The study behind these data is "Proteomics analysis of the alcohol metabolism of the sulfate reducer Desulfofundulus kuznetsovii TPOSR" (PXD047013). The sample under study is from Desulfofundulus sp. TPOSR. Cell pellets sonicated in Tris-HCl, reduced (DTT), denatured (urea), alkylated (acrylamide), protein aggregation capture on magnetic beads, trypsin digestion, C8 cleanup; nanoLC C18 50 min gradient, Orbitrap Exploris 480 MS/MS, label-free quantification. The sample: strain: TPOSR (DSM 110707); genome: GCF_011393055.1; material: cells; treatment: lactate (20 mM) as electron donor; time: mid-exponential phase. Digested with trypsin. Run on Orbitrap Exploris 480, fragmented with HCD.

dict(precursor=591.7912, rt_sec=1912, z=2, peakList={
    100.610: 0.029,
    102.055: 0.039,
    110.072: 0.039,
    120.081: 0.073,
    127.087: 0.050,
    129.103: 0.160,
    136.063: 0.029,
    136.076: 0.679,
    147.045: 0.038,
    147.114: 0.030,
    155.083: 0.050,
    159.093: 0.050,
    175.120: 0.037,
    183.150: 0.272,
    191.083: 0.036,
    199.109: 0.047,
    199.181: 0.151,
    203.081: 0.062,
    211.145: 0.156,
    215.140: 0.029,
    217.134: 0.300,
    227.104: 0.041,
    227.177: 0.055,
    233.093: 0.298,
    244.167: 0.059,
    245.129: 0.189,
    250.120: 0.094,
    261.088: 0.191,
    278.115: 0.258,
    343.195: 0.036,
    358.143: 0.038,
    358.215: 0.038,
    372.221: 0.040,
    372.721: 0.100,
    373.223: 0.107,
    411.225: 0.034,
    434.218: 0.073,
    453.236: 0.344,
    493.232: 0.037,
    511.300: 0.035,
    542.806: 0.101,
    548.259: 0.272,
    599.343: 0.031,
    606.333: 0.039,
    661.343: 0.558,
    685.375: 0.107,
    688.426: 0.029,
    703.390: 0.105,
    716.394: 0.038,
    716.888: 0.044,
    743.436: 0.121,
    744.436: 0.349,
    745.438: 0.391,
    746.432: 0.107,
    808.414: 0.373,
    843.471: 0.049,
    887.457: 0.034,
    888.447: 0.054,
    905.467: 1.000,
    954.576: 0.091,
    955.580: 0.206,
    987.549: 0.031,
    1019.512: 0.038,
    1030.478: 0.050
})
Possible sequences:
1. YNPFLNGRW[+15.9949] | likely, 75%
Neutral mass: 1181.568 Da
Fragment assignments: 120.081 immonium F; 136.076 immonium Y; 159.093 immonium W; 203.081 y1-H2O; 217.134 int PF-CO; 245.129 int PF; 250.120 a2; 261.088 b2-NH3; 278.115 b2; 358.143 b3-NH3; 358.215 int PFL; 434.218 y3; 453.236 y7^2; 548.259 y4; 661.343 y5; 808.414 y6; 888.447 y7-NH3; 905.467 y7; 1019.512 y8